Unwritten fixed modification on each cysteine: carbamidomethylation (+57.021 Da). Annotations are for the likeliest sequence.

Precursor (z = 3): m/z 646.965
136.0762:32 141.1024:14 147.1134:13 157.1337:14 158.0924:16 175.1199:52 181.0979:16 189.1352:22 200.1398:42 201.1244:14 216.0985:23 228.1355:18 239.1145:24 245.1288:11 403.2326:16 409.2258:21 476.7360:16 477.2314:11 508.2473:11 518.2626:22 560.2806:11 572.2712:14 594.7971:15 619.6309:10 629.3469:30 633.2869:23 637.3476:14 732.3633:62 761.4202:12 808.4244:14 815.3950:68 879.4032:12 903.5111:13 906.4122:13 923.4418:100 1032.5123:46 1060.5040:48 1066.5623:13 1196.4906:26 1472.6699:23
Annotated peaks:
- y1-NH3, 158.0924
- y1, 175.1199
- y3, 403.2326
- y4, 518.2626
- y5, 633.2869
- b5, 637.3476
- y6, 732.3633
- b7, 808.4244
- y7-CH4SO, 815.3950
- y7, 879.4032
- b8-NH3, 906.4122
- b8, 923.4418
- a9, 1032.5123
- b9, 1060.5040
- b13-CH4SO, 1472.6699
First choice: RSFFVGNDHM[+15.9949]VDDVER 99%
Chemical formula: C82H123N25O28S; Calculated monoisotopic mass: 1937.8690 Da; Share of listed intensity explained: 54%; Bonds covered: 9 of 15; From protein: Fructose-1,6-bisphosphatase class 1 (fbp, A0A7H8UAK5); Protein's organism: Enterobacter cloacae; Order taken from the database: R1-V5, G6-N7, V14-E15

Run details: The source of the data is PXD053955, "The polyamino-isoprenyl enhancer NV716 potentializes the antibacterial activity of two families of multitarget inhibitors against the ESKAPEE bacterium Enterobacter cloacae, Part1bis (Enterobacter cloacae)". Biological source: Enterobacter cloacae. Recorded for this sample: strain: ATCC 23355; material: cell lysate; extract: streptavidin enrichment of click-labelled proteins. Digestion of the proteins employed trypsin. MS instrument: Q Exactive Plus. The peak lists were processed by MaxQuant, which moves fragments of known charge to their 1+ m/z.